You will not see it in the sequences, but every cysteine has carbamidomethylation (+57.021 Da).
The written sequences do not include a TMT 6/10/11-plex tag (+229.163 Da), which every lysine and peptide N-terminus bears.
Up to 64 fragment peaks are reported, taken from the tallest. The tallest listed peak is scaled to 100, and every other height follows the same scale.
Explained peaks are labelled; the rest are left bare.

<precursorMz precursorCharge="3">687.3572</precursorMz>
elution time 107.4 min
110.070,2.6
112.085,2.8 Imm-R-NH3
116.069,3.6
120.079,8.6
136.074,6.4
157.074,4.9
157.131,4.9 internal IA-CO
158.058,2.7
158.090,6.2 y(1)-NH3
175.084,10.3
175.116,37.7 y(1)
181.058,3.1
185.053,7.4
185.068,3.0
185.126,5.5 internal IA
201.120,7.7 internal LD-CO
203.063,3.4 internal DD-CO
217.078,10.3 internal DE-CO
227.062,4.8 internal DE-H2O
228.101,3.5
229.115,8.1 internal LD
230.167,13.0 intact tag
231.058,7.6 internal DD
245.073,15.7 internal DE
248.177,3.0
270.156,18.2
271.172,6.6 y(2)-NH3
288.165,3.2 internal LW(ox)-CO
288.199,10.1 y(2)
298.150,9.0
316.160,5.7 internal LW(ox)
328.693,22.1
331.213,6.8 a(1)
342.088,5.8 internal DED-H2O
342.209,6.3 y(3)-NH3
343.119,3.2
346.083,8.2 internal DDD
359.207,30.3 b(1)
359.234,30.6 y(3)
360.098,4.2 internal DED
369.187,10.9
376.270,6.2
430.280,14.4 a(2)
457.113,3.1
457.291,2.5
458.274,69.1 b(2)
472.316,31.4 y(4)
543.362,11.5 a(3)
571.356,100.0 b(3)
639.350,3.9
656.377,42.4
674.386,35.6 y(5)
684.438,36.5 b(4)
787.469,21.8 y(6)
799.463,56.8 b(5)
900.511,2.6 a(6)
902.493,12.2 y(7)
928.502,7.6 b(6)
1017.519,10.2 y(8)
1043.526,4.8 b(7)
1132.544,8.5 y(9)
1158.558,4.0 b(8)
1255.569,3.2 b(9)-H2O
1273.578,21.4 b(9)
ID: EVLLDEDDDLW(ox)IALR
Probability: 90%
Mods: oxidation on W11
Theoretical neutral mass: 2059.0676 Da
Precursor error: -8.7 ppm
Bonds covered: 14 of 14
Protein: Syntaxin-binding protein 1 (Stxbp1, O08599)
Measured neutral mass: 2059.050 Da

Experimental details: Organism(s): Mus musculus. Sample conditions: run type: fraction series; material: striatum; mixed conditions: vehicle + L-dopa and sitagliptin + L-dopa; fraction: fraction 09. Digestion enzyme: trypsin. The spectra come from Orbitrap Exploris 240, and fragmentation was by HCD.